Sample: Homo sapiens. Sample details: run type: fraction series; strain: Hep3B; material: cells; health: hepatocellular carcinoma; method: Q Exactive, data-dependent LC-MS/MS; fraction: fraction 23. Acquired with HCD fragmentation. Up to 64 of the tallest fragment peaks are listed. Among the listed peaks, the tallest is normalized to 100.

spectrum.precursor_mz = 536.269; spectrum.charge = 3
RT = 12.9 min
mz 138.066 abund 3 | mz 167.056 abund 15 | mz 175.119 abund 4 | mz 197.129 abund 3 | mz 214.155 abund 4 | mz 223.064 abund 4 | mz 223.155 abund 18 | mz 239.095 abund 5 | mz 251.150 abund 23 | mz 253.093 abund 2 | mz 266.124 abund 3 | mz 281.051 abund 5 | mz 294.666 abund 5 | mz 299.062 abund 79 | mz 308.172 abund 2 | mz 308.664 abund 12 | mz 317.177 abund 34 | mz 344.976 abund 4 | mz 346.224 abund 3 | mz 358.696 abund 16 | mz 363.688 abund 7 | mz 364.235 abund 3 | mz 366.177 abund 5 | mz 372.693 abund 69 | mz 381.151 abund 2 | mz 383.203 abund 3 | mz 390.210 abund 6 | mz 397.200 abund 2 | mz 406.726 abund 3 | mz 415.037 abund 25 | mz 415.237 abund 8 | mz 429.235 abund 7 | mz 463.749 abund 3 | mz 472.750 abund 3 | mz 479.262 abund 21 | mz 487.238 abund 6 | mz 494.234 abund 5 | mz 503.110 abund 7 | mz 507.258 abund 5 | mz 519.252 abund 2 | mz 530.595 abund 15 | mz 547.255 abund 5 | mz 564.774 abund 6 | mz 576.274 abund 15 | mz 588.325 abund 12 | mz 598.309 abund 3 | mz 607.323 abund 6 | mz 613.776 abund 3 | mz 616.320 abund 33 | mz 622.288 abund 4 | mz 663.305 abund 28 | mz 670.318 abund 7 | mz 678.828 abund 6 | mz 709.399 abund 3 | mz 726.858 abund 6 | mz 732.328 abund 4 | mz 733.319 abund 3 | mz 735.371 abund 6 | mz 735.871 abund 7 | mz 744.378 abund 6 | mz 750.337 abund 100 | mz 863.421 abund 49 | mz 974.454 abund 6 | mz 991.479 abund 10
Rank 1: HLIDHQISSGENTR
Confidence: high, 99%
Cleavages seen: 12 of 13
Protein's organism: Homo sapiens
Neutral mass: 1605.785 Da
Order not shown by the fragments: N12-T13
What each peak is:
175.119: y1
390.210: y3
519.252: y4
576.274: y5
663.305: y6
750.337: y7
863.421: y8
991.479: y9
564.774: y10++
622.288: y11++
678.828: y12++
735.371: y13++
251.150: b2
364.235: b3
479.262: b4
616.320: b5
308.664: b5++
744.378: b6
372.693: b6++
429.235: b7++
472.750: b8++
732.328: y7-H2O
974.454: y9-NH3
487.238: y9-H2O++
613.776: y11-NH3++
670.318: y12-NH3++
726.858: y13-NH3++
346.224: b3-H2O
598.309: b5-H2O
363.688: b6-H2O++
463.749: b8-H2O++
507.258: b9-H2O++
223.155: a2
588.325: a5
530.595: p-NH3+++
253.093: int DH
266.124: int HQ
366.177: int IDH
381.151: int DHQ
494.234: int IDHQ
735.871: y13++ isotope